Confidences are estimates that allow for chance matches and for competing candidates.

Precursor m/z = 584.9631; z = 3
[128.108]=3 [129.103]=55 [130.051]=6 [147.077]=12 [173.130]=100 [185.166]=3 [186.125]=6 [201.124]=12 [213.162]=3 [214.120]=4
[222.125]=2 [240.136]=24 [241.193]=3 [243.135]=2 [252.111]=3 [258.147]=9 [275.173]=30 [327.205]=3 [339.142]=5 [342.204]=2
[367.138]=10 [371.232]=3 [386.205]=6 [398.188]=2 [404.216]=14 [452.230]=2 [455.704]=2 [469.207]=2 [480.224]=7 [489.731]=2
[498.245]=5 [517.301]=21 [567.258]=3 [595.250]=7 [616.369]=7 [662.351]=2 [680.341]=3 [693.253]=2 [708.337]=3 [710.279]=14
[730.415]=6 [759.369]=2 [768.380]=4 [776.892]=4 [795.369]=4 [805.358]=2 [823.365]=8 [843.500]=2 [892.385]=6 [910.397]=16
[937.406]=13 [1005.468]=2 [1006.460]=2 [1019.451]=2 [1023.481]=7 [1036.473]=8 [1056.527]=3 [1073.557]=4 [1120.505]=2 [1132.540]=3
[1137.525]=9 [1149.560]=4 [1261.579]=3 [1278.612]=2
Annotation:
ion	m/z
y1 +Q	147.077
y2 +K	275.173
y3 +E	404.216
y4 +L	517.301
y5 +V	616.369
y6 +N	730.415
y7 +L	843.500
y9 +DD	1073.557
y11²⁺ +HL	662.351
y13²⁺ +NN(deam)	776.892
b2 +SL	201.124
b5 +NN(deam)H	567.258
b6 +L	680.341
b7 +D	795.369
b7²⁺	398.188
b8 +D	910.397
b8²⁺	455.704
b9 +L	1023.481
b10 +N	1137.525
y1-NH3	130.051
y2-NH3	258.147
y3-H2O	386.205
y9-NH3	1056.527
y13-NH3²⁺	768.380
b8-H2O	892.385
b9-H2O	1005.468
b9-NH3	1006.460
b10-NH3	1120.505
a2	173.130
internal VL-CO	185.166
internal NV-CO	186.125
internal VL	213.162
internal NV	214.120
internal LE	243.135
internal LNV	327.205
internal VLE	342.204
internal NN(deam)H	367.138
internal LEK	371.232
internal LNN(deam)H	480.224
Peptide: SLNN(deam)HLDDLNVLEKQ
Estimated probability: 55%
Runners-up: SLN(deam)NHLDDLNVLEKQ (prob. 45%)
Same sequence; the site is what is uncertain.
Measured neutral mass: 1751.867 Da

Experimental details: Protein cleavage by trypsin. Fragmentation: HCD; instrument: Orbitrap Exploris 480.